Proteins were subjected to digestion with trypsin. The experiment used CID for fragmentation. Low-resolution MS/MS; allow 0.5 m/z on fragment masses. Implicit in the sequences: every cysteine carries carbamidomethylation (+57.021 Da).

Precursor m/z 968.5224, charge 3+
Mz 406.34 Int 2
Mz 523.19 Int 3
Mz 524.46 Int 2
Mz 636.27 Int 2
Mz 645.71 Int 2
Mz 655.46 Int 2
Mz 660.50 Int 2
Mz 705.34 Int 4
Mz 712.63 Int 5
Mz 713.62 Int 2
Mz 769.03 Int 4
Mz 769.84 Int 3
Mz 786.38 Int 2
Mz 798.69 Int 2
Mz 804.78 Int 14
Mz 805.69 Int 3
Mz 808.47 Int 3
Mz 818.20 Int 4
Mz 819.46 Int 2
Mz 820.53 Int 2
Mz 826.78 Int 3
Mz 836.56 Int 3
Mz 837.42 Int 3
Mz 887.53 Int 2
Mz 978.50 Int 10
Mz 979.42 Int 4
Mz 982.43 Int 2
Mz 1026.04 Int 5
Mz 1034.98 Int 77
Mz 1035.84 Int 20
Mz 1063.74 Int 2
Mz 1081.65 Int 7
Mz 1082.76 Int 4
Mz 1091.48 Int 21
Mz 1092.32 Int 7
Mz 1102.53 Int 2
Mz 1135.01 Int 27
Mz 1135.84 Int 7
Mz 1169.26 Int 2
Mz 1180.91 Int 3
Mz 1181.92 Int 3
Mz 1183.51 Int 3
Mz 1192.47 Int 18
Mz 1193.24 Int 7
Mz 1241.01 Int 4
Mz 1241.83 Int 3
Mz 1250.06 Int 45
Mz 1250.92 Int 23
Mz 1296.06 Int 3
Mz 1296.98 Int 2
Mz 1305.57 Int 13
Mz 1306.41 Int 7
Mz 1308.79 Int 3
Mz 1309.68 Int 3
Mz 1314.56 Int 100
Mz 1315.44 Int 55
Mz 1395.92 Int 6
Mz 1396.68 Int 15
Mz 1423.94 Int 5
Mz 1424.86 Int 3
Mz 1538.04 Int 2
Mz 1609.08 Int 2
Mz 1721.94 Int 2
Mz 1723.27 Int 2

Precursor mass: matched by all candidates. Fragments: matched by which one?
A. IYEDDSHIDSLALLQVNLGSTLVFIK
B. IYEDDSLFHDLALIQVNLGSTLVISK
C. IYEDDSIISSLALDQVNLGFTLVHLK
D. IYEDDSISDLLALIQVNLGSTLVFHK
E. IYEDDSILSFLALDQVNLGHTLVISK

Answer: E, IYEDDSILSFLALDQVNLGHTLVISK.

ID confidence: firm, 99%
Identified fragments: 1314.56 y24++; 1034.98 y19++; 1250.06 y23++; 1135.01 y21++; 1091.48 y20++; 1192.47 y22++; 804.78 y15++; 1305.57 y24-H2O++ or y24-NH3++; 978.50 y18++; 1081.65 y10; 1395.92 y25++; 712.63 y13++; 1423.94 y13; 769.03 y14++; 1082.76 y10 13C; 705.34 b6-H2O; 1308.79 y12; 1424.86 y13 13C; 1183.51 b10; 837.42 y8-NH3; 1309.68 y12 13C; 808.47 a7; 660.50 y6; 636.27 b5